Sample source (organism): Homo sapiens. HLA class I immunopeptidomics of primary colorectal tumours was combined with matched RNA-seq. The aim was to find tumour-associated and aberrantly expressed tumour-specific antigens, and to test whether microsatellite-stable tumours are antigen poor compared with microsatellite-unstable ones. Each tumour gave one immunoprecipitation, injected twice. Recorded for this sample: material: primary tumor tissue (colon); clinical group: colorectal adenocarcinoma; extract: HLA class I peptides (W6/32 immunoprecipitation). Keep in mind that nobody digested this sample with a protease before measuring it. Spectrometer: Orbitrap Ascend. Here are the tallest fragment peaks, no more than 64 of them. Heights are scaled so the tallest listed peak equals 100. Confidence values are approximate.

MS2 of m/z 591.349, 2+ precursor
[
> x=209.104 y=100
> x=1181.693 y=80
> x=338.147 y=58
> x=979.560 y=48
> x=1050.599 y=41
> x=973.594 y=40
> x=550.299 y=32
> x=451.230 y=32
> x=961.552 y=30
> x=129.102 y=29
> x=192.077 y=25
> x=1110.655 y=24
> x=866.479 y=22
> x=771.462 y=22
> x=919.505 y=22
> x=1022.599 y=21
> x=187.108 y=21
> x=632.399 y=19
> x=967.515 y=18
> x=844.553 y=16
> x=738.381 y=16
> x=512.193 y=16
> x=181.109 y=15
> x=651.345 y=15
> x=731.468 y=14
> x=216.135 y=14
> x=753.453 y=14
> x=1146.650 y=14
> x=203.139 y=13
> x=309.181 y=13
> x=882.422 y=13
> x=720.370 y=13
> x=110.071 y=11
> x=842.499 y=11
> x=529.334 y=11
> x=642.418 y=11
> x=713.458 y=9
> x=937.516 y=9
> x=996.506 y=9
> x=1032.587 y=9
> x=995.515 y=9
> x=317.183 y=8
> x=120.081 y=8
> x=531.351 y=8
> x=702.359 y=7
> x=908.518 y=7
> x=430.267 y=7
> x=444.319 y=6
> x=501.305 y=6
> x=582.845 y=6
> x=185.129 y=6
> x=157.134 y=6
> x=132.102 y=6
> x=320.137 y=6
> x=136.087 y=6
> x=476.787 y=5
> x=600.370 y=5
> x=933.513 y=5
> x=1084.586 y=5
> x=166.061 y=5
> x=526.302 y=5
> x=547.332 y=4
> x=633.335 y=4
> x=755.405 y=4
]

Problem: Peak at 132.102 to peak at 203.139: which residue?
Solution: That is a gap of 71.037, so it matches alanine (A) (residue mass 71.037).

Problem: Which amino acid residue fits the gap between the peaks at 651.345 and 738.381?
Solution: The gap comes to 87.036. The residue that fits is serine (S), residue mass 87.032.

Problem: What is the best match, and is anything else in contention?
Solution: AHELVTSKIAL
P(correct): 99%

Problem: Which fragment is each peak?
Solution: 110.071 (immonium H) | 132.102 (y1) | 181.109 (a2) | 185.129 (y2-H2O) | 203.139 (y2) | 209.104 (b2) | 216.135 (internal SK) | 317.183 (internal TSK) | 320.137 (b3-H2O) | 338.147 (b3) | 430.267 (internal TSKI) | 444.319 (y4) | 451.230 (b4) | 531.351 (y5) | 550.299 (b5) | 632.399 (y6) | 633.335 (b6-H2O) | 651.345 (b6) | 713.458 (y7-H2O) | 720.370 (b7-H2O) | 731.468 (y7) | 738.381 (b7) | 844.553 (y8) | 866.479 (b8) | 961.552 (b9-H2O) | 973.594 (y9) | 979.560 (b9) | 1022.599 (a10) | 1032.587 (b10-H2O) | 1050.599 (b10) | 1110.655 (y10) | 1181.693 (precursor)

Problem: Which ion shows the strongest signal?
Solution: Peak m/z 209.104 -> b2: the first 2 residues (AH), charge 1+.

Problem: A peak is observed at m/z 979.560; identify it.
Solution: The peak at m/z 979.560 belongs to b9, i.e. the first 9 residues (AHELVTSKI), charge 1+.